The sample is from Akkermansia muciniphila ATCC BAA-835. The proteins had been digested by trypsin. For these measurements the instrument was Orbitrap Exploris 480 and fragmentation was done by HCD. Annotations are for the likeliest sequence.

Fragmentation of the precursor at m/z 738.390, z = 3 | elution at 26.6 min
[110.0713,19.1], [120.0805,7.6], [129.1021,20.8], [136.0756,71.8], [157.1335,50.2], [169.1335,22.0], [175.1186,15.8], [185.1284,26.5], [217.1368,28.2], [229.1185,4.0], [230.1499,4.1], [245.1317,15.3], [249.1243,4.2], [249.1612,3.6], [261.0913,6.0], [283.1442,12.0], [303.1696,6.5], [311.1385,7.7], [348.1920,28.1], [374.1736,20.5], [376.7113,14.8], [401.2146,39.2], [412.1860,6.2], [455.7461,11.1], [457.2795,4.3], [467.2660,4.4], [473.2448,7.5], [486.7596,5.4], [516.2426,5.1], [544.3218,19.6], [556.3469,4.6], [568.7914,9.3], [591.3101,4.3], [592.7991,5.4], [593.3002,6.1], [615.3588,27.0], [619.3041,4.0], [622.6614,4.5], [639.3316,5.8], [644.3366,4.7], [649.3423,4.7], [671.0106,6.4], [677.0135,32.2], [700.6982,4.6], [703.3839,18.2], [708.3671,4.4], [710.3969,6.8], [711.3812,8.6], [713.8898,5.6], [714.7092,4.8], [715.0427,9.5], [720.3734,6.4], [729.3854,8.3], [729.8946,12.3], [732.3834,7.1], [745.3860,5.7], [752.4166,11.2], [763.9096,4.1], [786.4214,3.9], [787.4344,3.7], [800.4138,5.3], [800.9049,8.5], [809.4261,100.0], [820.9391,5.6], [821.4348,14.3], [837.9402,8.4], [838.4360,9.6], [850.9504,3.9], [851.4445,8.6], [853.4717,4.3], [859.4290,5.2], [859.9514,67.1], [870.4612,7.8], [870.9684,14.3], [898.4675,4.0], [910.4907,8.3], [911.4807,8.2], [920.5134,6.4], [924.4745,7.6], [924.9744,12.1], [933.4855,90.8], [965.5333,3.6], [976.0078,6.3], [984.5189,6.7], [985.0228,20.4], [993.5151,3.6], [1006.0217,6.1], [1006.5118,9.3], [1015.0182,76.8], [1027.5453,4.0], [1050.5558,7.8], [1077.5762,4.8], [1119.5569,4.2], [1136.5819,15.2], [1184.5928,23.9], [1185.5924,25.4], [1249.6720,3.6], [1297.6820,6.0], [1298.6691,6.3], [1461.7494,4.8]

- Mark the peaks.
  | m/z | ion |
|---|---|
| 110.07 | imm(H) |
| 120.08 | imm(F) |
| 136.08 | imm(Y) |
| 157.13 | a_2 |
| 175.12 | y_1 |
| 185.13 | b_2 |
| 249.12 | internal FT |
| 283.14 | internal YF-CO |
| 311.14 | internal YF |
| 348.19 | b_3 |
| 376.71 | y_7++ |
| 412.19 | internal YFT |
| 455.75 | y_9++ |
| 544.32 | y_5 |
| 568.79 | y_11++ |
| 615.36 | y_6 |
| 622.66 | y_17+++ |
| 677.01 | y_18+++ |
| 703.38 | y_13++ |
| 708.37 | internal PDRIPE |
| 714.71 | y_19+++ |
| 715.04 | y_19+++ isotope |
| 732.38 | parent-H2O+++ |
| 752.42 | y_7 |
| 800.41 | y_15-H2O++ |
| 800.90 | y_15-NH3++ |
| 809.43 | y_15++ |
| 850.95 | y_16-H2O++ |
| 851.44 | y_16-NH3++ |
| 853.47 | y_8 |
| 859.95 | y_16++ |
| 910.49 | y_9 |
| 924.47 | y_17-H2O++ |
| 924.97 | y_17-NH3++ |
| 933.49 | y_17++ |
| 1006.02 | y_18-H2O++ |
| 1006.51 | y_18-NH3++ |
| 1015.02 | y_18++ |
| 1077.58 | b_9 |
| 1119.56 | y_11-NH3 |
| 1136.58 | y_11 |
| 1249.67 | y_12 |
| 1461.75 | b_13 |

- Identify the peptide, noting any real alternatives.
  ALYFTPDRIPEGTHAGQLAR, 99%